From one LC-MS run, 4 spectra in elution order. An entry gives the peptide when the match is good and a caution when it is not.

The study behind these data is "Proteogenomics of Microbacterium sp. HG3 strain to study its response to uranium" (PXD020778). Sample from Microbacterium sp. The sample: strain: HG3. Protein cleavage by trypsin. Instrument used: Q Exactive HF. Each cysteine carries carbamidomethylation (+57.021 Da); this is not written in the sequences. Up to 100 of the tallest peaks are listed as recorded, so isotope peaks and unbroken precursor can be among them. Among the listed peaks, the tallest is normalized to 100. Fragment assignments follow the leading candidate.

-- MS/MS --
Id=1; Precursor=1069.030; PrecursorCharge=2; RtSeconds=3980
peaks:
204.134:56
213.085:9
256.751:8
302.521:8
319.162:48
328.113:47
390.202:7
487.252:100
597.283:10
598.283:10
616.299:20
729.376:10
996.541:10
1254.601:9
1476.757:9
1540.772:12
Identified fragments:
y2 +GK	204.134
y3 +D	319.162
y4 +A	390.202
y5 +P	487.252
y6 +E	616.299
y7 +I	729.376
y10 +GPI	996.541
y15	1540.772
b6	597.283
y6-H2O	598.283
y12-NH3	1254.601
PD internal	213.085
PDD internal	328.113
ID: VGLPDDPATQM[Oxidation]GPIIEPADGK
Estimated probability: 90%
Calculated monoisotopic mass: 2136.0409 Da
Bond coverage: 8 of 20

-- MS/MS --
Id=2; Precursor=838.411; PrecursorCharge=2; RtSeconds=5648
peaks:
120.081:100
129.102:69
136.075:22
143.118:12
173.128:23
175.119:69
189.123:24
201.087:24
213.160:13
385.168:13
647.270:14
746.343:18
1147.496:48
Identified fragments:
y2 +IG	189.123
b2 +AE	201.087
b6	647.270
b7 +V	746.343
b11	1147.496
ID: AEVAEM[Oxidation]VSADQVLGAIG
Estimated probability: 90%
Calculated monoisotopic mass: 1674.8135 Da
Bond coverage: 5 of 16

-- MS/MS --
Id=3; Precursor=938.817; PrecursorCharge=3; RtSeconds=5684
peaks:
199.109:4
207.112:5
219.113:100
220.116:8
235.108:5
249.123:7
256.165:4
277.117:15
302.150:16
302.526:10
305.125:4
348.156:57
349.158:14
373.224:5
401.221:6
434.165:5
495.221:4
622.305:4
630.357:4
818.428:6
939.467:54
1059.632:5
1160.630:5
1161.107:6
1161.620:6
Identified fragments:
y7	818.428
b2 +AF	219.113
b3 +E	348.156
b4 +F	495.221
AY-CO internal	207.112
AY internal	235.108
FE-CO internal	249.123
FE internal	277.117
FPG internal	302.150
PGFV internal	401.221
b2 isotope	220.116
b3 isotope	349.158
ID: AFEFPGFVPAYIRPQFEEGRGPFR
Estimated probability: 60%

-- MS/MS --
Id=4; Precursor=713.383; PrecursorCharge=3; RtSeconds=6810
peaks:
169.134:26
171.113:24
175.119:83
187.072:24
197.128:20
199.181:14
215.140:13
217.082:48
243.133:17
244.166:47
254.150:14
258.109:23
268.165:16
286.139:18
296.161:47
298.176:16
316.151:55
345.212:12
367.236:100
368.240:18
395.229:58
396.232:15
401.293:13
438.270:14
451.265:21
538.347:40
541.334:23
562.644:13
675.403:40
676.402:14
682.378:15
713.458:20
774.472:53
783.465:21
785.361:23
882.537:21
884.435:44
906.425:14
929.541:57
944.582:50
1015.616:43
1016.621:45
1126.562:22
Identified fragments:
y1 +R	175.119
y4 +HLI	538.347
y5 +H	675.403
y6 +V	774.472
y8 +AV	944.582
y9 +A	1015.616
b3 +[Gln->pyro-Glu]-QLA	296.161
b4 +V	395.229
a2	197.128
a3	268.165
a4	367.236
ADA internal	258.109
VAD internal	286.139
a4 isotope	368.240
b4 isotope	396.232
y5 isotope	676.402
y9 isotope	1016.621
ID: [Gln->pyro-Glu]-QLAVADAADGDLAAVVHHLIR
Estimated probability: 90%
Calculated monoisotopic mass: 2137.1280 Da
Bond coverage: 8 of 20